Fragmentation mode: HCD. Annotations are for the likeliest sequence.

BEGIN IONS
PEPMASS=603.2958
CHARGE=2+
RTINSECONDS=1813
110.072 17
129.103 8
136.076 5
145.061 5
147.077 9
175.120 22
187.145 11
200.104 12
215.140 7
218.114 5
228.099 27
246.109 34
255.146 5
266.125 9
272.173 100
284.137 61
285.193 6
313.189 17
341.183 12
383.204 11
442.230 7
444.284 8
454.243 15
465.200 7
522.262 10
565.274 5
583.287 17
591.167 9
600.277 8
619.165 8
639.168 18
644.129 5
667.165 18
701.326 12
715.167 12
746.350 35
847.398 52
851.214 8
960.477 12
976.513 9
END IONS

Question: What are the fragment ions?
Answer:
- y1 +Q, 147.077
- y2 +H, 284.137
- y3 +V, 383.204
- y4 +A, 454.243
- y5 +E, 583.287
- y6 +Y, 746.350
- y7 +T, 847.398
- y8 +L, 960.477
- b2 +SG, 145.061
- b3 +T, 246.109
- y2-H2O, 266.125
- y5-H2O, 565.274
- y9-H2O^2, 522.262
- b3-H2O, 228.099
- b4-H2O, 341.183
- b5-H2O, 442.230
- a3, 218.114
- internal TL-CO, 187.145
- internal TL, 215.140
- internal TYEA, 465.200
- immonium H, 110.072
- immonium Y, 136.076

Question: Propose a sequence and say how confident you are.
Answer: SGTLTYEAVHQ
Certainty: secure

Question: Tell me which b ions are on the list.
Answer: b2 and b3.